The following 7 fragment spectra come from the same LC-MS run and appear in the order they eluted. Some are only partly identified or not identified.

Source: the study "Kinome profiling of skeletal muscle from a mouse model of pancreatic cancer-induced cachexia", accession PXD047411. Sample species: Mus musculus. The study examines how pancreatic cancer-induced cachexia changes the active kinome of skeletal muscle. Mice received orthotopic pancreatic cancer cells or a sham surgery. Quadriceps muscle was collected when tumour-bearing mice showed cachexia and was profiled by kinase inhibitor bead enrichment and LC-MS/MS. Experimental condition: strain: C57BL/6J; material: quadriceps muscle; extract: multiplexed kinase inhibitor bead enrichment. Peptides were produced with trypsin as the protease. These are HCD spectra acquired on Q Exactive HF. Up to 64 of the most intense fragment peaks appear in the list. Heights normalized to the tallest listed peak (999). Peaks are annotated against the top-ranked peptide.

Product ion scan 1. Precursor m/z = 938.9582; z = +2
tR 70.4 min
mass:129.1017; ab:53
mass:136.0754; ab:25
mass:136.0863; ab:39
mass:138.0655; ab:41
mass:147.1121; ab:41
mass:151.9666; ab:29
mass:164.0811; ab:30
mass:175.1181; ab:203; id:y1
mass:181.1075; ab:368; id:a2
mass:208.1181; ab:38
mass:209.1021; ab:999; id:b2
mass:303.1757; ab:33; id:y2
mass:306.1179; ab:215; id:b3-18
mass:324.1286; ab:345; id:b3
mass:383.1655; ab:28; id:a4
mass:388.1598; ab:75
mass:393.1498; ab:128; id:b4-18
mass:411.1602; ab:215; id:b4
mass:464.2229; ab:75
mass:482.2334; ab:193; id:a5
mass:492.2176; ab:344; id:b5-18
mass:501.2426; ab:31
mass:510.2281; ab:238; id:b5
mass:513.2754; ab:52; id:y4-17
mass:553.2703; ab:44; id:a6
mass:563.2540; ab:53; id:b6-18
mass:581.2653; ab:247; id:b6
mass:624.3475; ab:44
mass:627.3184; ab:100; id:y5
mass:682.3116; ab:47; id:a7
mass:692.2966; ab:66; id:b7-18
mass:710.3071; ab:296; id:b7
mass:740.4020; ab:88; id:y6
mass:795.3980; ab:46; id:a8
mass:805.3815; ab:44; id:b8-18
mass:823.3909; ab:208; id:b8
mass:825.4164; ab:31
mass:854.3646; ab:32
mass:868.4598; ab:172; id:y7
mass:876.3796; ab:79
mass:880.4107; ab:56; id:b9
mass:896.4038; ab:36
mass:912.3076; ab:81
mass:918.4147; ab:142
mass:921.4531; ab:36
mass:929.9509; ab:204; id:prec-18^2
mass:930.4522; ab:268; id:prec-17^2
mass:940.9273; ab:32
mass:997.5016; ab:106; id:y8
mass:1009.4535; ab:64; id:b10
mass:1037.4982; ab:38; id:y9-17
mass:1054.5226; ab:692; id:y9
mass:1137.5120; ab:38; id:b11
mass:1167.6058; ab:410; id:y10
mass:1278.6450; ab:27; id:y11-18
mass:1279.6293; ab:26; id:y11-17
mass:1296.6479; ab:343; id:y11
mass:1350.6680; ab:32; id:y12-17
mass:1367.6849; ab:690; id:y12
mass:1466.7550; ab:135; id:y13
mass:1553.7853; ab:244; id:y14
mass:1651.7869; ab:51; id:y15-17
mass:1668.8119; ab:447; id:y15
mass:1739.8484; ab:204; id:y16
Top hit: HADSVAELGEQID[Dehydrated]NLQR
Assignment confidence: fairly high, 90%
Runners-up: -

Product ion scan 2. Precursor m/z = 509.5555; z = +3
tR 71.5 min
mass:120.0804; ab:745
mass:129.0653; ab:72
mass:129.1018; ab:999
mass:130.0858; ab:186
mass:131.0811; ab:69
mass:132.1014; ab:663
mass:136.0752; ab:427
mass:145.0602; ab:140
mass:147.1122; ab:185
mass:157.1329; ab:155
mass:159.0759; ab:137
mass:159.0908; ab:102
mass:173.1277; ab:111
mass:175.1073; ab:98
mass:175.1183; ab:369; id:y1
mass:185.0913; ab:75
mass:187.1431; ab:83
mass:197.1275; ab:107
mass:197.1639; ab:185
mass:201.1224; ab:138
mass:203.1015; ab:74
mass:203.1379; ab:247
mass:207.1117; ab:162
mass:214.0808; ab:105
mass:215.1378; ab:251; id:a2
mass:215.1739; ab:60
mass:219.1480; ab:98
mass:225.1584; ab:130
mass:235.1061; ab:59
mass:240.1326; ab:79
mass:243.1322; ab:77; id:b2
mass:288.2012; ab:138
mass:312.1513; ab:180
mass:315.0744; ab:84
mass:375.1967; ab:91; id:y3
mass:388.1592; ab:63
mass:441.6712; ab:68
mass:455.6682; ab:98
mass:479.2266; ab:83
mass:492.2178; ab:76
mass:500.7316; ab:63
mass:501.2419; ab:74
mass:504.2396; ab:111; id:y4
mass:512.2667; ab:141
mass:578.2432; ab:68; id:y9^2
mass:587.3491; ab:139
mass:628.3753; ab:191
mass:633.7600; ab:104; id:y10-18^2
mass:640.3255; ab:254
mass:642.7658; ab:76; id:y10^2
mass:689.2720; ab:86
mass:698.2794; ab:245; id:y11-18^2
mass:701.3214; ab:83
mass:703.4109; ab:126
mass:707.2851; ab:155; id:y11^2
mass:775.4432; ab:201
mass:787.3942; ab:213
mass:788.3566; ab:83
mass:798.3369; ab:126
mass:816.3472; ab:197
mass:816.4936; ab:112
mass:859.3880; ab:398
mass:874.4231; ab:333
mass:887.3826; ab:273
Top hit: IEELEEEIEAER plus a calcium ion in place of two protons (+37.947 Da), site not determined
Assignment confidence: very low, 20%
Runners-up: IEELEEELEAER, carrying a calcium ion in place of two protons (+37.947 Da) at an undetermined site (very low, 20%)
These differ only by I and L, which have the same mass.

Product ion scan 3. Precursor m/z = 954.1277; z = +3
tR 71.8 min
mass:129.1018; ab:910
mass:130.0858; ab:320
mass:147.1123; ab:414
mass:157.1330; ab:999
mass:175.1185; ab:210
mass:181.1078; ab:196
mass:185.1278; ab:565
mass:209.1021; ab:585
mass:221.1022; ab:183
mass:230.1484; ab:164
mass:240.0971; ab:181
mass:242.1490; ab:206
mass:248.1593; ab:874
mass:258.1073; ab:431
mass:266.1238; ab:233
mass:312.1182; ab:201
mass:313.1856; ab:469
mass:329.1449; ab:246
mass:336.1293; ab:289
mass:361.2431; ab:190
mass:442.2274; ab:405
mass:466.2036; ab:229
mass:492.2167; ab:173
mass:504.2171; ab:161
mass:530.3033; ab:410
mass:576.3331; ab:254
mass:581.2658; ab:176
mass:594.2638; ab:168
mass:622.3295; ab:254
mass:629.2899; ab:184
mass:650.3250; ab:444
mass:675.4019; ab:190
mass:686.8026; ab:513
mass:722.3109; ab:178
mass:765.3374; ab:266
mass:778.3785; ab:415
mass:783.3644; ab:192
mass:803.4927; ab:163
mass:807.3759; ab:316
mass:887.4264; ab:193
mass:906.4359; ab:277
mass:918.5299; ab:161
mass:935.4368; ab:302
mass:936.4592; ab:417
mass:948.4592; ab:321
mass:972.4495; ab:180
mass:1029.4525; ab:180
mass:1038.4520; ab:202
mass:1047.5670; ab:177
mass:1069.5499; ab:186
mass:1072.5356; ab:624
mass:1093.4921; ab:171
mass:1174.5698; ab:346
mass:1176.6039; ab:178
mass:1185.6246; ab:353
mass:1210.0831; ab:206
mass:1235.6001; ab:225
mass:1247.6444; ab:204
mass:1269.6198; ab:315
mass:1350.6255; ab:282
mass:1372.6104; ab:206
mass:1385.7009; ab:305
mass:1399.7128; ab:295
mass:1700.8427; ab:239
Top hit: not identified

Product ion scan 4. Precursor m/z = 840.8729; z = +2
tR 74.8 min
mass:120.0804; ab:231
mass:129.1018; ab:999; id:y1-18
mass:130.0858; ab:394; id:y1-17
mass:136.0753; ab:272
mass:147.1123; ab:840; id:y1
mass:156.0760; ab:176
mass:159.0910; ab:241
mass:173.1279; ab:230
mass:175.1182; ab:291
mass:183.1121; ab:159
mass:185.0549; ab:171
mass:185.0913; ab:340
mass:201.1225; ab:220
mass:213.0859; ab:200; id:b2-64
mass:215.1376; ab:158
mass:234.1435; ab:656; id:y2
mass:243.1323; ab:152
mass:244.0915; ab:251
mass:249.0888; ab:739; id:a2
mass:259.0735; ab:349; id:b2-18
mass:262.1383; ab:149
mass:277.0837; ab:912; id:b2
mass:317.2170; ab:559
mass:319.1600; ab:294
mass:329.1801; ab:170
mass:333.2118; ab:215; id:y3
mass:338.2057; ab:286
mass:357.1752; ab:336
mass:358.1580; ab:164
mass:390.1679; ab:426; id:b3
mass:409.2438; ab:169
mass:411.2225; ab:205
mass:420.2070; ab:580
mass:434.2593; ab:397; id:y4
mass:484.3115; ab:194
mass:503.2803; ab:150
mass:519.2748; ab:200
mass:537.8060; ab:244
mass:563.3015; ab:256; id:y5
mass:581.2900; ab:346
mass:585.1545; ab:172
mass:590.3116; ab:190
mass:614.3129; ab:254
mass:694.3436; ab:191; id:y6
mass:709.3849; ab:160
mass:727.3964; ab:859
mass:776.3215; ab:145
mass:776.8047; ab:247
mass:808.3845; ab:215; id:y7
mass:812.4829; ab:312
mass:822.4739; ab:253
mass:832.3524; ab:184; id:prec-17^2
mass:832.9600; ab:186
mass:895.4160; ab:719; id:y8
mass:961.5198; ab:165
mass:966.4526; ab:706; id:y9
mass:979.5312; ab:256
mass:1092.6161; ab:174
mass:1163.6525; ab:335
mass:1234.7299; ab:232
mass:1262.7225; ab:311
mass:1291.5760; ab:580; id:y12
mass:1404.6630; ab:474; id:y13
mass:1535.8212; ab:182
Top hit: M[Oxidation]EID[Dehydrated]DLASNMETVSK
Assignment confidence: low, 45%
Runners-up: M[Oxidation]EIDD[Dehydrated]LASNMETVSK (low, 45%)
These differ only in where the modification sits.

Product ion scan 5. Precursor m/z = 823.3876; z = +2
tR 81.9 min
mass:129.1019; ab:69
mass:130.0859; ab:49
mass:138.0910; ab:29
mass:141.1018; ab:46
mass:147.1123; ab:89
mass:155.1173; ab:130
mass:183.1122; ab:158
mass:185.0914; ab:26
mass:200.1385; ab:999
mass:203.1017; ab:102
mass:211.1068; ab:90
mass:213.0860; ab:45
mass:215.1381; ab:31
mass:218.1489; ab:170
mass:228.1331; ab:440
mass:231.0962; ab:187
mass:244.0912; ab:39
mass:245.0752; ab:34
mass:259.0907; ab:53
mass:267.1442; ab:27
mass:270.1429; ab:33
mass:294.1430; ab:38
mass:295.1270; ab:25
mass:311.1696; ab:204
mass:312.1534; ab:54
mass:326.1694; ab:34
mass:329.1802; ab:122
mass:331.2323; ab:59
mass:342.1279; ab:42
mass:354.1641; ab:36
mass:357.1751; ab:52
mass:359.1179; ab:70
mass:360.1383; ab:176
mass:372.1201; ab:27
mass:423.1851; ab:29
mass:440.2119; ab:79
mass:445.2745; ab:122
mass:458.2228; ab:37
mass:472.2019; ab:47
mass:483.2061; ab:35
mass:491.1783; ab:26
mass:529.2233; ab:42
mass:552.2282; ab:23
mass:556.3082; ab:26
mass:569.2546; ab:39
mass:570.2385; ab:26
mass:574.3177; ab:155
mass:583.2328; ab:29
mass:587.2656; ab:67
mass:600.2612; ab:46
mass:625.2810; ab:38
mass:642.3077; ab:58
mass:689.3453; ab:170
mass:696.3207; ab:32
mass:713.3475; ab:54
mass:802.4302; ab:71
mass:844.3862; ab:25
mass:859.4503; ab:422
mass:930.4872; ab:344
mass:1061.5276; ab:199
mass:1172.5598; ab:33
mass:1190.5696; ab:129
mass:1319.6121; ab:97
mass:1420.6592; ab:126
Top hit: unidentified

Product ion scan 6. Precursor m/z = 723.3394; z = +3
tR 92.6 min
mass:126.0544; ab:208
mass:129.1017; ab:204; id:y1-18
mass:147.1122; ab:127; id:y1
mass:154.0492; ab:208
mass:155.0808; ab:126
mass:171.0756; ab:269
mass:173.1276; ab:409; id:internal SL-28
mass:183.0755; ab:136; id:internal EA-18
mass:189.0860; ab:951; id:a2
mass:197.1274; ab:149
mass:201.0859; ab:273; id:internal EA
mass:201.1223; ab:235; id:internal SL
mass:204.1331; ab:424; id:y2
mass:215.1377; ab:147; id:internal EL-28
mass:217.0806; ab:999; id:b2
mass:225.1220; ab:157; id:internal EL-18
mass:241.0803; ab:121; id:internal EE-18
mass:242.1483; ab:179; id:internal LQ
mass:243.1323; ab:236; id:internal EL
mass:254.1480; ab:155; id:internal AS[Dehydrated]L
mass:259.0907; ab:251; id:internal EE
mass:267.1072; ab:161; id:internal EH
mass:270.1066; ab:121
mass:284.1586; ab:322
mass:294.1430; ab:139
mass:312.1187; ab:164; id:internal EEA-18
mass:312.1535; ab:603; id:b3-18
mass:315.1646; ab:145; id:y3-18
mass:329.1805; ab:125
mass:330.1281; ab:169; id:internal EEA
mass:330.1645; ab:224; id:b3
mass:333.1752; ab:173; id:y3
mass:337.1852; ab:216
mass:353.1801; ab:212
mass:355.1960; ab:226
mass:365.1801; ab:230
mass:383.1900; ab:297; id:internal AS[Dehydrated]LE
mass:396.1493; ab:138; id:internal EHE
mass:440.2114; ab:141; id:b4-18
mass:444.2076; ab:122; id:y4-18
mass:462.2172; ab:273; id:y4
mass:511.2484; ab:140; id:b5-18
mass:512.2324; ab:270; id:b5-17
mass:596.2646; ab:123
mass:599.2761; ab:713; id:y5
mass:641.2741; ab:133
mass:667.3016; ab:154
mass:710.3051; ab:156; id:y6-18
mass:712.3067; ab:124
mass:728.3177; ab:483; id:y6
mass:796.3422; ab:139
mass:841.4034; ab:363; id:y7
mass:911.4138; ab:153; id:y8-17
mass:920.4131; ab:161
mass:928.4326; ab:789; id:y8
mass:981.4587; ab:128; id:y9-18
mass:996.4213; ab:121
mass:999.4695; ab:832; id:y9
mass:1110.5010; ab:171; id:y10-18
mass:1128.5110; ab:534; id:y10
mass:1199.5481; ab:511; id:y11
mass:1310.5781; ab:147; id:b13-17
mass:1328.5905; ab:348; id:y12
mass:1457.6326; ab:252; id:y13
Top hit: SELQAS[Dehydrated]LEEAEASLEHEEGK
Assignment confidence: medium, 70%
Runners-up: -

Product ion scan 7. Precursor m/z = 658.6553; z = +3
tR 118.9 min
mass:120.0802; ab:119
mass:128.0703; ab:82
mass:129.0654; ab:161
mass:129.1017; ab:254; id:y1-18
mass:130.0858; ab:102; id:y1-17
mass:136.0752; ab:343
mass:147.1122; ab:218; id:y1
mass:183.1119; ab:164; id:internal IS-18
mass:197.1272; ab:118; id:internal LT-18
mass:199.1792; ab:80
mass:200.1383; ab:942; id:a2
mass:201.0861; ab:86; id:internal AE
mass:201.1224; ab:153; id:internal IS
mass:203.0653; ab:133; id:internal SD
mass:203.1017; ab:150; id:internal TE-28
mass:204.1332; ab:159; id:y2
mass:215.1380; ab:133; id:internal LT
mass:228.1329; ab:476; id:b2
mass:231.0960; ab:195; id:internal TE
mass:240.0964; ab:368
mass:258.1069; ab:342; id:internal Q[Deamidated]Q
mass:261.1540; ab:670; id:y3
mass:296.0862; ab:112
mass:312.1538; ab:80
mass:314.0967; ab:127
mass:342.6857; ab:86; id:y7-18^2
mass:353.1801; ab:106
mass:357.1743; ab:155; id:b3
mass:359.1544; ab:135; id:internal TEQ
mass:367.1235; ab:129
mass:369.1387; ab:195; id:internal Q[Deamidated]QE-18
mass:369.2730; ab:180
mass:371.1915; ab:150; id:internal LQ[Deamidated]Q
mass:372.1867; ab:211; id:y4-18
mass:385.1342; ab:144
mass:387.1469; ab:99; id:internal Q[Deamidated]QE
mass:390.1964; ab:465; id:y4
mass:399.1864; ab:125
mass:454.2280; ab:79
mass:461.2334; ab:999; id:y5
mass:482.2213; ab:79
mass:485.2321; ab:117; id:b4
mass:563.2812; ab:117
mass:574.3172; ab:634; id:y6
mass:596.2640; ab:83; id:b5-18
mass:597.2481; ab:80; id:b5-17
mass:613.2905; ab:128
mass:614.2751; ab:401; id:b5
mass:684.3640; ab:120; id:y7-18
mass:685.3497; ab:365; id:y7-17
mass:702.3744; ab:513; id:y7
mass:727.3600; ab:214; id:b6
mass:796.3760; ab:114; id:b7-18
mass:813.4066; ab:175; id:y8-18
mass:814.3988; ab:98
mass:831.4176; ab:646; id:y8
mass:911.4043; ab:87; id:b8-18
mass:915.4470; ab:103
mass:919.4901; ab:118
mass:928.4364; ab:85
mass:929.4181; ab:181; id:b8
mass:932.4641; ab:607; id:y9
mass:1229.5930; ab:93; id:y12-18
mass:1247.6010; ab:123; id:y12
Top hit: NLQ[Deamidated]QEISDLTEQIAEGGK
Assignment confidence: medium, 80%
Runners-up: N[Deamidated]LQQEISDLTEQIAEGGK (very low, 15%)
These differ only in where the modification sits.